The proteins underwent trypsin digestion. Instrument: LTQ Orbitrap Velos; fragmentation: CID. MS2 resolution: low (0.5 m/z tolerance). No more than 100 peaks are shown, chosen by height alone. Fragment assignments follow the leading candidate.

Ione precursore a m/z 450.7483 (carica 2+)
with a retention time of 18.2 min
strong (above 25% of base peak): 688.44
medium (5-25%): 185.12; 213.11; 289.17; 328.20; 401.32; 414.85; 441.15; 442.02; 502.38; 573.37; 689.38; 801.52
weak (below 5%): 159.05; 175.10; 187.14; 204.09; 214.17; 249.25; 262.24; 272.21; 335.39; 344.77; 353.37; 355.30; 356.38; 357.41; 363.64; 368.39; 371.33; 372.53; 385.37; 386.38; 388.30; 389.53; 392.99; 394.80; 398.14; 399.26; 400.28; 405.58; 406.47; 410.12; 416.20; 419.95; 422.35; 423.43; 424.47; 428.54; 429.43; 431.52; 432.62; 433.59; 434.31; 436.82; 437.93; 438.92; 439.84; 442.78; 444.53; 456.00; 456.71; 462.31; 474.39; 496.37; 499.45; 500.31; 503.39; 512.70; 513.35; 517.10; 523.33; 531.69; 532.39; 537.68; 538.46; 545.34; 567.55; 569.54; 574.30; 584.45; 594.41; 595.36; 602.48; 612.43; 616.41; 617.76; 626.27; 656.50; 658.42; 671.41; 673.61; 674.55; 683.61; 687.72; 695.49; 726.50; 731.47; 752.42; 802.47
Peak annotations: 289.17 y(2) +NR, 388.30 y(3) +V, 502.38 y(4) +N, 573.37 y(5) +A, 688.44 y(6) +D, 801.52 y(7) +L, 401.32 y(7)^2, 213.11 b(2) +VL, 328.20 b(3) +D, 399.26 b(4) +A, 513.35 b(5) +N, 612.43 b(6) +V, 595.36 b(6)-NH3, 185.12 a(2), 442.02 prec-H2O^2, 503.39 y(4) M+1, 574.30 y(5) M+1, 689.38 y(6) M+1, 802.47 y(7) M+1
Likeliest peptide: VLDANVNR
How sure: 99%
Modified residues: none; Chemical formula: C37H65N13O13; Precursor mass error: -0.5 ppm; Bond coverage: 6 of 7; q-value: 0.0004; Stretches of unproven order: N7-R8